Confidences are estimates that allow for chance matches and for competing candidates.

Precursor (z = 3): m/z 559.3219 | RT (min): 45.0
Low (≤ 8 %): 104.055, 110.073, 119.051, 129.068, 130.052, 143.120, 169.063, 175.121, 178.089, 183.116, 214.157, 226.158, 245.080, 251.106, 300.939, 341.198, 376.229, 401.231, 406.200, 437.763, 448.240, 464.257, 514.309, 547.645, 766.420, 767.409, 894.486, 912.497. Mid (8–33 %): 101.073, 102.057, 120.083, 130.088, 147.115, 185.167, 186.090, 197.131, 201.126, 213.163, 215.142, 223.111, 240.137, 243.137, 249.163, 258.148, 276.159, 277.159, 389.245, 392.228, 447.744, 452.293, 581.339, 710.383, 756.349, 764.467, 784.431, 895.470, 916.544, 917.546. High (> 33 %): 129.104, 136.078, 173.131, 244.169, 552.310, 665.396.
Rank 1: QLKVEEGQVIYIEK
Estimated confidence: 99%
Close rivals: none in contention
Calculated mass: 1674.9192 Da | Mass error: +14.7 ppm | Cleavages seen: 7 of 13 | Protein match: Large ribosomal subunit protein bL21 (rplU, A0A1D2K1D8) | Location: 11-24 | Organism: Brochothrix thermosphacta | Measured neutral mass: 1674.944 Da | Order not shown by the fragments: Q1-G7
Ion assignments: y1 147.115, y2 276.159, y3 389.245, y4 552.310, y5 665.396, y6 764.467, b7 784.431, b8 912.497, y1-H2O 129.104, y1-NH3 130.088, y2-H2O 258.148, y7-H2O^2 437.763, b4-NH3 452.293, b4-H2O^2 226.158, b5-NH3 581.339, b6-NH3 710.383, b7-H2O 766.420, b7-NH3 767.409, b8-H2O 894.486, b8-NH3 895.470, b8-H2O^2 447.744, b8-NH3^2 448.240, a1 101.073, a2 214.157, int VI-CO 185.167, int GQ 186.090, int VI 213.163, int IE-CO 215.142, int IE 243.137, int IY-CO 249.163, int IY 277.159, int VIY 376.229, int YIE 406.200, imm E 102.057, imm Y 136.078

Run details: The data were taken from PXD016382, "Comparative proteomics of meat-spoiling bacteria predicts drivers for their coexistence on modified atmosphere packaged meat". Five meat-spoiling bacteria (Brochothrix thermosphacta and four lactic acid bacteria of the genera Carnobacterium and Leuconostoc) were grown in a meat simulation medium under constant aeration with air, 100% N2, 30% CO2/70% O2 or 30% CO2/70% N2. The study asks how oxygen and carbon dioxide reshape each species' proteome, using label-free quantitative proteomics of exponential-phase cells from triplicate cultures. Experimental condition: material: bacterial cells; medium: meat simulation medium; time: exponential growth phase. Protein digestion was performed with trypsin. Note that the data were acquired on Q Exactive HF-X with HCD fragmentation.